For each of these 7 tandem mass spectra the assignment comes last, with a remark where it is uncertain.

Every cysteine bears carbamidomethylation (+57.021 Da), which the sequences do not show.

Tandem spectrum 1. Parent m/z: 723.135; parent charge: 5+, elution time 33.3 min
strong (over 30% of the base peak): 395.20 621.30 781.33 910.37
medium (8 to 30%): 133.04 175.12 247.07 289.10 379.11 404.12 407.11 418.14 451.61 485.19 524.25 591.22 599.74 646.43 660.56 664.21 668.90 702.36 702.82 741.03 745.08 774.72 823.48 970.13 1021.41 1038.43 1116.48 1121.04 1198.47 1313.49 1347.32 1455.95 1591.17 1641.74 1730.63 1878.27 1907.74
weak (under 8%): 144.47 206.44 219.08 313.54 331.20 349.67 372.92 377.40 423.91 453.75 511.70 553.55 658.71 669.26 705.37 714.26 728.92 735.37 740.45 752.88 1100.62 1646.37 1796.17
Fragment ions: 175.12 is y1, 395.20 is y3, 524.25 is y4, 621.30 is y5, 781.33 is y6, 910.37 is y7, 1038.43 is y8, 1198.47 is y9, 599.74 is y9++, 1313.49 is y10, 1021.41 is y8-NH3, 591.22 is y9-NH3++, 714.26 is y11-NH3++, 1641.74 is y31-NH3++, 219.08 is MD-CO internal, 247.07 is MD internal, 289.10 is CQ internal, 404.12 is DCQ internal, 407.11 is MDC internal, 133.04 is immonium C(cam)
Possible peptides:
1. VVNTSN[Deamidated]AGAGALSVTIDGPSKVKMDCQECPEGYR (prob. 0.35)
2. VVN[Deamidated]TSNAGAGALSVTIDGPSKVKMDCQECPEGYR (prob. 0.35)
3. VVNTSNAGAGALSVTIDGPSKVKMDCQECPEGYR selected as M+1 (prob. 0.15)

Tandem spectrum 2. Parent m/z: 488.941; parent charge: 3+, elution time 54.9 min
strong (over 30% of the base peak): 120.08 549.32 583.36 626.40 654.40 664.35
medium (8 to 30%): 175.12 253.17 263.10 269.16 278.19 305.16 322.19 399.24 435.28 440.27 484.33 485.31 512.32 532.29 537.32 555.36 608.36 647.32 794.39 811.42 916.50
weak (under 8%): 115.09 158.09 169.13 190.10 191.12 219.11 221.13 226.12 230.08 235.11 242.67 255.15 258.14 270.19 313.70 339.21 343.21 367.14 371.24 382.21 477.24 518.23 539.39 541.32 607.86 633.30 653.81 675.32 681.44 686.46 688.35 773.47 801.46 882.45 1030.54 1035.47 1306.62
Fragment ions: 175.12 is y1, 322.19 is y2, 435.28 is y3, 549.32 is y4, 664.35 is y5, 811.42 is y6, 882.45 is y7, 270.19 is b2, 399.24 is b3, 512.32 is b4, 583.36 is b5, 654.40 is b6, 801.46 is b7, 916.50 is b8, 1030.54 is b9, 158.09 is y1-NH3, 305.16 is y2-NH3, 532.29 is y4-NH3, 647.32 is y5-NH3, 794.39 is y6-NH3, 253.17 is b2-NH3, 382.21 is b3-NH3, 191.12 is b3-H2O++, 371.24 is a3, 484.33 is a4, 555.36 is a5, 626.40 is a6, 773.47 is a7, 219.11 is AF internal, 230.08 is DN internal, 235.11 is FD-CO internal, 263.10 is FD internal, 120.08 is immonium F
Possible peptides:
1. LRELAAFDNLFR (prob. 0.99)
Order not shown by the fragments: L1-R2

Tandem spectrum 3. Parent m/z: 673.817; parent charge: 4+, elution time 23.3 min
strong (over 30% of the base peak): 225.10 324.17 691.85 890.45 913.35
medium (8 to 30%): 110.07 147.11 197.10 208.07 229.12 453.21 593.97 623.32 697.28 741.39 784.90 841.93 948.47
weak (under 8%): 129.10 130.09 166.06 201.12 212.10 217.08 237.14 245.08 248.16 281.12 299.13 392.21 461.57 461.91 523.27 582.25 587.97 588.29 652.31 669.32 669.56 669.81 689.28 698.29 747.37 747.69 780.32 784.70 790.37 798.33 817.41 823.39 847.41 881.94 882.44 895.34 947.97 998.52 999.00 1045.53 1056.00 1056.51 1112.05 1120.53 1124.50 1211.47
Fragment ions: 147.11 is y1, 248.16 is y2, 392.21 is y4, 948.47 is y9, 1045.53 is y10, 523.27 is y10++, 623.32 is y12++, 691.85 is y13++, 461.57 is y13+++, 741.39 is y14++, 784.90 is y15++, 841.93 is y16++, 890.45 is y17++, 593.97 is y17+++, 947.97 is y18++, 1056.00 is y20++, 1120.53 is y21++, 790.37 is y22+++, 823.39 is y23+++, 225.10 is b2, 324.17 is b3, 453.21 is b4, 582.25 is b5, 697.28 is b6, 798.33 is b7, 913.35 is b8, 1211.47 is b11, 129.10 is y1-H2O, 130.09 is y1-NH3, 881.94 is y17-NH3++, 780.32 is b7-H2O, 895.34 is b8-H2O, 197.10 is a2, 669.32 is precursor-H2O++++, 669.56 is precursor-NH3++++, 201.12 is SI internal, 212.10 is PN internal, 217.08 is DT internal, 229.12 is VE internal, 237.14 is HV internal, 245.08 is ED internal, 281.12 is PNS-H2O internal, 299.13 is PNS internal, 110.07 is immonium H, 669.81 is precursor-NH3++++ isotope, 1056.51 is y20++ isotope
Possible peptides:
1. SHVEEDTDPNSVHSIPRSSPEGSTK (prob. 0.99)
Order not shown by the fragments: S1-H2, S14-I15, R17-E21, G22-S23

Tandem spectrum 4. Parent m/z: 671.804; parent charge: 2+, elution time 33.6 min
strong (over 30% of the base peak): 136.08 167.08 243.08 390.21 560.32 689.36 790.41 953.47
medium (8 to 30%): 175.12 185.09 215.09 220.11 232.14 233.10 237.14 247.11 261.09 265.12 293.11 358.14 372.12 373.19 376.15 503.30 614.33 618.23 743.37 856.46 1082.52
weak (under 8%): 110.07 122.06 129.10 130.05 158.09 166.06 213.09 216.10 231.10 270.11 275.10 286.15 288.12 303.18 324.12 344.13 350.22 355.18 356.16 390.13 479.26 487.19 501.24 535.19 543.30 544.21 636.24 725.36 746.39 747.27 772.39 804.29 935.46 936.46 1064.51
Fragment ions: 175.12 is y1, 303.18 is y2, 390.21 is y3, 503.30 is y4, 560.32 is y5, 689.36 is y6, 790.41 is y7, 953.47 is y8, 1082.52 is y9, 261.09 is b2, 390.13 is b3, 158.09 is y1-NH3, 286.15 is y2-NH3, 373.19 is y3-NH3, 543.30 is y5-NH3, 772.39 is y7-H2O, 935.46 is y8-H2O, 1064.51 is y9-H2O, 243.08 is b2-H2O, 372.12 is b3-H2O, 535.19 is b4-H2O, 636.24 is b5-H2O, 233.10 is a2, 213.09 is TE-H2O internal, 216.10 is SQ internal, 231.10 is TE internal, 247.11 is YT-H2O internal, 265.12 is YT internal, 270.11 is TEG-H2O internal, 275.10 is EY-H2O internal, 288.12 is TEG internal, 293.11 is EY internal, 136.08 is immonium Y, 936.46 is y8-H2O isotope
Possible peptides:
1. EMEYTEGISQR (prob. 0.99)
Order not shown by the fragments: E1-M2

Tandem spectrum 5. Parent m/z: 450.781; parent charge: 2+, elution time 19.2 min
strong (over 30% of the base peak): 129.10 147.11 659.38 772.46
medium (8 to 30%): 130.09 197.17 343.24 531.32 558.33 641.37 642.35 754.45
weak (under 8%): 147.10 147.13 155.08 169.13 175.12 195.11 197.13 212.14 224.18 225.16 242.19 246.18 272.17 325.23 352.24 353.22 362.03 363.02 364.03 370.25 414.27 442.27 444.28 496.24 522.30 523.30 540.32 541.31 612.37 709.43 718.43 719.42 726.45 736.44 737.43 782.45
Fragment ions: 147.11 is y1, 246.18 is y2, 343.24 is y3, 444.28 is y4, 531.32 is y5, 659.38 is y6, 772.46 is y7, 242.19 is b2, 370.25 is b3, 558.33 is b5, 754.45 is b7, 129.10 is y1-H2O, 130.09 is y1-NH3, 325.23 is y3-H2O, 641.37 is y6-H2O, 642.35 is y6-NH3, 224.18 is b2-H2O, 225.16 is b2-NH3, 352.24 is b3-H2O, 353.22 is b3-NH3, 540.32 is b5-H2O, 736.44 is b7-H2O, 737.43 is b7-NH3, 726.45 is a7, 442.27 is precursor-NH3++, 169.13 is PV-CO internal, 197.13 is PV internal
Possible peptides:
1. KIQSTPVK (prob. 0.99)
Order not shown by the fragments: none

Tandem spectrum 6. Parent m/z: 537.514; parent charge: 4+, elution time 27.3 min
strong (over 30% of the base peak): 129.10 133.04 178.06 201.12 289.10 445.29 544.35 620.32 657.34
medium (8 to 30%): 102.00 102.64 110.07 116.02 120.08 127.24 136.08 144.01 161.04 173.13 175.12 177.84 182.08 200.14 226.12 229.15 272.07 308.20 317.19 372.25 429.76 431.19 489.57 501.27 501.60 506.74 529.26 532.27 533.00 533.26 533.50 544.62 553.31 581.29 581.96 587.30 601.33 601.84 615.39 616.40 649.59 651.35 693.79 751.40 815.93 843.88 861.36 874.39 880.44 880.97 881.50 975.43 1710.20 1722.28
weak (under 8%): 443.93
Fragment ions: 175.12 is y1, 317.19 is y3, 445.29 is y4, 544.35 is y5, 615.39 is y6, 308.20 is y6++, 372.25 is y7++, 429.76 is y8++, 601.33 is y11++, 443.93 is y12+++, 751.40 is y14++, 501.27 is y14+++, 815.93 is y15++, 880.44 is y16++, 587.30 is y16+++, 620.32 is y17+++, 289.10 is b2, 272.07 is b2-NH3, 133.04 is a1, 533.26 is precursor-NH3++++
Possible peptides:
1. CQVEEGDKEDVDKAVKAAR (prob. 0.99)
Order not shown by the fragments: C1-Q2, G6-D7, E9-V11

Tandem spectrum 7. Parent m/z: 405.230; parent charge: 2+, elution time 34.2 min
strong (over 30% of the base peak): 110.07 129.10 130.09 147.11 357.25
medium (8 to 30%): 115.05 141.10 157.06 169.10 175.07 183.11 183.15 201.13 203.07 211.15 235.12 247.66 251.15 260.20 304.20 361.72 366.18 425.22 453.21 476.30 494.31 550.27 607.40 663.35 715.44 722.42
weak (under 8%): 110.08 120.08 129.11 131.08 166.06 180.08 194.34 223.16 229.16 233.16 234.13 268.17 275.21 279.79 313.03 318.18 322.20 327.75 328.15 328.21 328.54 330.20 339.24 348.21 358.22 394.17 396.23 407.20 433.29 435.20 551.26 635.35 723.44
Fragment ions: 147.11 is y1, 260.20 is y2, 357.25 is y3, 494.31 is y4, 247.66 is y4++, 607.40 is y5, 304.20 is y5++, 722.42 is y6, 361.72 is y6++, 203.07 is b2, 453.21 is b4, 550.27 is b5, 663.35 is b6, 129.10 is y1-H2O, 130.09 is y1-NH3, 339.24 is y3-H2O, 476.30 is y4-H2O, 435.20 is b4-H2O, 175.07 is a2, 425.22 is a4, 635.35 is a6, 396.23 is precursor-H2O++, 183.15 is PI-CO internal, 211.15 is PI internal, 223.16 is LH-CO internal, 235.12 is HP internal, 251.15 is LH internal, 348.21 is LHP internal, 366.18 is DLH internal, 110.07 is immonium H
Possible peptides:
1. SDLHPIK (prob. 0.90)
Order not shown by the fragments: none

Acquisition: Taxonomy: Homo sapiens. The data were collected using HCD fragmentation.